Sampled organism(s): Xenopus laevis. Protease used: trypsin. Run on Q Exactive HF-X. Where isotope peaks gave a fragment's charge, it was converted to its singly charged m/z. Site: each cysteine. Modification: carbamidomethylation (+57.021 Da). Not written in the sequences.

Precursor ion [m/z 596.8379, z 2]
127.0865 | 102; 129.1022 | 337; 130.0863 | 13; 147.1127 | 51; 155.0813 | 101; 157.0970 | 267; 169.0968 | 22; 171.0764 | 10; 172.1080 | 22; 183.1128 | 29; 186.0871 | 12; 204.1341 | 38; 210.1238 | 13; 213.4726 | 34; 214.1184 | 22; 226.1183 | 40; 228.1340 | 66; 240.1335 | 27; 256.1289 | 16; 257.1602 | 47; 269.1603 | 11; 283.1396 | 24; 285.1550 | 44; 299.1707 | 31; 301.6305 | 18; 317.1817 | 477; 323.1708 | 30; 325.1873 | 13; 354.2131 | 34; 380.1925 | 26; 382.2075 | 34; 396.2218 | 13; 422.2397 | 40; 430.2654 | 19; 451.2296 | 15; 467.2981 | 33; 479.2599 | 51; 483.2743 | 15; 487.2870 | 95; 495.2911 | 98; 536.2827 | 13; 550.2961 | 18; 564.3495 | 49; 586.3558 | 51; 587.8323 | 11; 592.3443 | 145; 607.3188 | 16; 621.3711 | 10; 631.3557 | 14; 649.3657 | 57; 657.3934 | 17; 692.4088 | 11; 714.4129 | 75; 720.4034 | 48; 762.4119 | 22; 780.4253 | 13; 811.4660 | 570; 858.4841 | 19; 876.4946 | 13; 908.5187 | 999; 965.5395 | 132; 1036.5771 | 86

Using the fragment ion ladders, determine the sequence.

Charge 2+ and m/z 596.8379 put the neutral mass of the precursor at 1191.661 Da.

Series: y; read from: C-terminus; start: water plus a proton (19.018):
y1 147.1127: +128.0949 = K
y2 204.1341: +57.0214 = G
y3 317.1817: +113.0476 = P(+15.99)
y4 430.2654: +113.0837 = L/I
y5 487.2870: +57.0216 = G
y6 586.3558: +99.0688 = V
y7 657.3934: +71.0376 = A
y8 714.4129: +57.0195 = G
y9 811.4660: +97.0531 = P
y10 908.5187: +97.0527 = P
y11 965.5395: +57.0208 = G
y12 1036.5771: +71.0376 = A
Last y -> MH+ (whole peptide): 156.09 = a gap, perhaps R, or G + V

b series, N-terminal residue first, counted from a proton (1.007):
b 157.0970: +156.0897 = a gap, perhaps R, or G + V
b 228.1340: +71.0370 = A
b 285.1550: +57.0210 = G
b 382.2075: +97.0525 = P
b 479.2599: +97.0524 = P
b 536.2827: +57.0228 = G
b 607.3188: +71.0361 = A
b 876.4946: +269.1758 = a gap, perhaps L/I + R
Mass difference, last b ion to MH+ minus H2O: 298.16 = an unassigned stretch

Partial sequence: [156.0897 Da]AGPPGAVGLP[Oxidation]GK. Mass does not tell L from I, so L stands for either.

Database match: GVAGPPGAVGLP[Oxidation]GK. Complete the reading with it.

156.0897: GV, 156.090 by calculation
Calculated mass 1191.661 Da; observed 1191.661 Da.

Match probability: 90%
Fragment assignments:
int(GP-CO): 127.0865
a(2): 129.1022
y(1)-NH3: 130.0863
y(1): 147.1127
int(GP): 155.0813
b(2): 157.0970
int(P[Oxidation]G): 171.0764
y(2): 204.1341
b(3)-H2O: 210.1238
int(AGP): 226.1183
b(3): 228.1340
a(4): 257.1602
b(4): 285.1550
y(3)-H2O: 299.1707
y(3): 317.1817
int(AGPP): 323.1708
int(VAGP): 325.1873
a(5): 354.2131
b(5): 382.2075
int(PPGAV): 422.2397
y(4): 430.2654
b(6): 479.2599
y(11)²⁺: 483.2743
y(5): 487.2870
int(PGAVGL): 495.2911
b(7): 536.2827
y(6): 586.3558
precursor-H2O²⁺: 587.8323
b(8): 607.3188
y(7): 657.3934
y(8): 714.4129
y(9): 811.4660
b(11)-H2O: 858.4841
b(11): 876.4946
y(10): 908.5187
y(11): 965.5395
y(12): 1036.5771